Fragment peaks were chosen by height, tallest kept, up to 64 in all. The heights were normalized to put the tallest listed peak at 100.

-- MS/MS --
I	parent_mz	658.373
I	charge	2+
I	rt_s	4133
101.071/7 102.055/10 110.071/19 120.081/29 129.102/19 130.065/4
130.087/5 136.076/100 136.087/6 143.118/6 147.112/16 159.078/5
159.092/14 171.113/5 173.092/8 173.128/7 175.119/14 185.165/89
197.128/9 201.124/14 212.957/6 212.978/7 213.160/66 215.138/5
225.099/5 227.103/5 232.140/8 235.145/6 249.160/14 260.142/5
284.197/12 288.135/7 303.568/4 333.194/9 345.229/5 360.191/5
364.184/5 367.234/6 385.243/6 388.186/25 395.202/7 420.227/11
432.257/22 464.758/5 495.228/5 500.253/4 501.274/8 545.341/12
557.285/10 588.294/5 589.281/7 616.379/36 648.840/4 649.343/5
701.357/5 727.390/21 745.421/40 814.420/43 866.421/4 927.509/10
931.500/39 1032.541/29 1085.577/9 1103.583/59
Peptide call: IVATWEAISLGR
Match probability: 99%
Could also be: nothing close
PTMs: none
Intensity explained: 53%
Backbone bonds with an ion: 10 of 11
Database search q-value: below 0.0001
Order not shown by the fragments: I1-V2
Peak assignments: 102.055: imm(E) | 143.118: internal-VA-CO | 159.092: imm(W) | 171.113: internal-VA | 173.092: internal-AT | 173.128: internal-IS-CO | 175.119: y1 | 185.165: a2 | 201.124: internal-IS | 213.160: b2 | 232.140: y2 | 284.197: b3 | 288.135: internal-TW | 345.229: y3 | 367.234: b4-H2O | 385.243: b4 | 432.257: y4 | 500.253: internal-WEAI | 545.341: y5 | 616.379: y6 | 745.421: y7 | 931.500: y8 | 1032.541: y9 | 1085.577: y10-H2O | 1103.583: y10

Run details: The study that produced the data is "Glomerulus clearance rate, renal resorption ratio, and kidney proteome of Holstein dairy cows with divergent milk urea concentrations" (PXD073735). The sample originates from Bos taurus. The sample: strain: German Holstein; material: kidney cortex and medulla; medium: total mixed ration, 15% crude protein. The digesting enzyme was trypsin. Mass spectrometer used: Q Exactive HF.